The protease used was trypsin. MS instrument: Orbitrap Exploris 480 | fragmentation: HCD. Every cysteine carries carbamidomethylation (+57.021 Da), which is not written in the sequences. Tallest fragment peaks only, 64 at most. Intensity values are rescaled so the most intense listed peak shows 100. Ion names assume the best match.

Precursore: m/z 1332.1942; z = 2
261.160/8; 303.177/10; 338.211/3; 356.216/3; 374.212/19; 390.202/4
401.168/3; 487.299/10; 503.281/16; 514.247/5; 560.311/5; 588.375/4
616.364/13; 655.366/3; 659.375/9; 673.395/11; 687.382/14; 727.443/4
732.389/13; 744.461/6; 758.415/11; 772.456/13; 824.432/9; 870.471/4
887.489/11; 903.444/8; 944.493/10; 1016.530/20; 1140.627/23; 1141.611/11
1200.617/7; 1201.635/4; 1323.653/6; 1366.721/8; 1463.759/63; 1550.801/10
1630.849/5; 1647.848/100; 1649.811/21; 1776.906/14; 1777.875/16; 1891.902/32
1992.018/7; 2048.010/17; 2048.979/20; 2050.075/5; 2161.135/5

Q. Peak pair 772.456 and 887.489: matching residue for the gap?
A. The gap is 115.033, which matches aspartate (D), residue mass 115.027.

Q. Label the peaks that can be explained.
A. y15 at 1647.848; y13 at 1463.759; y17 at 1891.902; y10 at 1140.627; b9 at 1016.530; y3 at 374.212; b19 at 2048.010; b4 at 503.281; y6 at 687.382; y16 at 1776.906; b7 at 772.456; y13++ at 732.389; b5 at 616.364; b8 at 887.489; y7 at 758.415; b6 at 673.395; y8 at 944.493; y4 at 487.299; y2 at 303.177; y14 at 1550.801; y15++ at 824.432; b2 at 261.160; y12 at 1366.721; b11 at 1200.617; precursor-NH3++ at 1323.653; a7 at 744.461; y15-NH3 at 1630.849; y20 at 2161.135; a5 at 588.375; int(FLE) at 390.202; int(LEL-H2O) at 338.211; int(LEL) at 356.216; int(GVDE) at 401.168

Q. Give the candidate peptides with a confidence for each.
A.
1. LFLELGVDEPSPPEPVWAAEIAQR: 0.99